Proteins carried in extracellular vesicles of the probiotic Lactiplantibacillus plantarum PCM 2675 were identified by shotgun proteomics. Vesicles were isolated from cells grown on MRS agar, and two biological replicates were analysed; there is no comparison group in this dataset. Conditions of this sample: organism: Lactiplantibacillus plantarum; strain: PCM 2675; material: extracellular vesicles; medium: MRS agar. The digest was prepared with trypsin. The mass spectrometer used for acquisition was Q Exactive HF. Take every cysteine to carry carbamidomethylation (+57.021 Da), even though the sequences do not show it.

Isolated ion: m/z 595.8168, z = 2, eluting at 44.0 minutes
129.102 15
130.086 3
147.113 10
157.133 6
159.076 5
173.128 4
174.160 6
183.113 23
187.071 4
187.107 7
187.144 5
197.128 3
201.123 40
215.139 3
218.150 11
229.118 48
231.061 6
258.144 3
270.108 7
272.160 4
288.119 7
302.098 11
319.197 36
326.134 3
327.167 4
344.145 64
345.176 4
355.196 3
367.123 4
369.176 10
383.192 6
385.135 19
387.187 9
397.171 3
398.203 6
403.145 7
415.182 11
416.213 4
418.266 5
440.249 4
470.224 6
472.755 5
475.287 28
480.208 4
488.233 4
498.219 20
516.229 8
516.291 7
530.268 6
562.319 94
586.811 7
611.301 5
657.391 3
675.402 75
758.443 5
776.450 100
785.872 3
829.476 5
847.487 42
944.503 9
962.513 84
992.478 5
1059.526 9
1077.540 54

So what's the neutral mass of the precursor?
By the relation M = (m/z − 1.00728) × 2, M is 1189.619 Da.

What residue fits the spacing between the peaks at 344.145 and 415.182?
The separation is 71.037, consistent with alanine (A) at residue mass 71.037.

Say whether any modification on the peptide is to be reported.
No reportable modification.

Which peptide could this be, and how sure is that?
- LDDATISGVTAK | 99%

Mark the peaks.
129.102,y1-H2O
130.086,y1-NH3
147.113,y1
159.076,internal DA-CO
187.071,internal DA
187.144,internal TI-CO
197.128,internal TI-H2O
201.123,a2
215.139,internal TI
218.150,y2
229.118,b2
231.061,internal DD
258.144,internal ISG
270.108,internal DAT-H2O
272.160,internal VTA
288.119,internal DAT
302.098,internal DDA
319.197,y3
326.134,b3-H2O
344.145,b3
345.176,internal SGVT
387.187,a4
397.171,b4-H2O
403.145,internal DDAT
415.182,b4
418.266,y4
472.755,y10-H2O 2+
475.287,y5
488.233,a5
498.219,b5-H2O
516.229,b5
530.268,y11-H2O 2+
562.319,y6
586.811,precursor-H2O 2+
611.301,b6-H2O
657.391,y7-H2O
675.402,y7
758.443,y8-H2O
776.450,y8
829.476,y9-H2O
847.487,y9
944.503,y10-H2O
962.513,y10
1059.526,y11-H2O
1077.540,y11

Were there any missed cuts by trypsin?
Count: 0.

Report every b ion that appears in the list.
b2, b3, b4 and b5.

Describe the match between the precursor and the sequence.
The computed m/z is 595.8168; the error is therefore 0.0 ppm.

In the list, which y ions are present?
y1, y2, y3, y4, y5, y6, y7, y8, y9, y10 and y11.